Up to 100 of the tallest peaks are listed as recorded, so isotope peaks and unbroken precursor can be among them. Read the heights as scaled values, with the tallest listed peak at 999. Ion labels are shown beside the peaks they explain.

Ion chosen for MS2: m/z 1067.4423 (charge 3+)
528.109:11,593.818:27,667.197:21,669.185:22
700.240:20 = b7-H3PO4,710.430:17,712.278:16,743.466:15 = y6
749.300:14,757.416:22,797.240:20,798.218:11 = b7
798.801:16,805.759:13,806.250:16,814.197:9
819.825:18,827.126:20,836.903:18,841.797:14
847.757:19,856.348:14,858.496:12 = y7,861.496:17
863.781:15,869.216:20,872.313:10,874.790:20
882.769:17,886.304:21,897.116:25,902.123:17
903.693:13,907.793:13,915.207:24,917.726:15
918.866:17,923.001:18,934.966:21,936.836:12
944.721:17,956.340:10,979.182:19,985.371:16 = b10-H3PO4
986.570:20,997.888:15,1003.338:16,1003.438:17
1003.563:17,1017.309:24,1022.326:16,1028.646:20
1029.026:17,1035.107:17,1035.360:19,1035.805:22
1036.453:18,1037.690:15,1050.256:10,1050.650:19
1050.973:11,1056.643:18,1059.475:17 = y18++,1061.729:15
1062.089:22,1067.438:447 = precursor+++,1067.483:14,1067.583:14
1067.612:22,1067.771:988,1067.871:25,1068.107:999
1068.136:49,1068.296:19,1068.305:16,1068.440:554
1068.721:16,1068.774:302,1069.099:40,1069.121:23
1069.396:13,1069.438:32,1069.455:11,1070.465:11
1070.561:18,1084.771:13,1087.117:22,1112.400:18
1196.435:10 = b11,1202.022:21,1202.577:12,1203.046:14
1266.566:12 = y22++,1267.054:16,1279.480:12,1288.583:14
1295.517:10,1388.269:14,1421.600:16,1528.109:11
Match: ADDS[Phospho]AEEGDLLDDDDNEDRGDDQLELIK
Estimated probability: 0.80
Other candidates: none found

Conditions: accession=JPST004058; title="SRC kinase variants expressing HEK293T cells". Species of origin: Homo sapiens. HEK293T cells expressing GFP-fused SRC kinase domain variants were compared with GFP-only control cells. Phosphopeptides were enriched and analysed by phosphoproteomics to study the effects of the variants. Conditions of this sample: strain: HEK293T; material: cell lysate; extract: TiO2 phosphopeptide enrichment. Digestion: trypsin.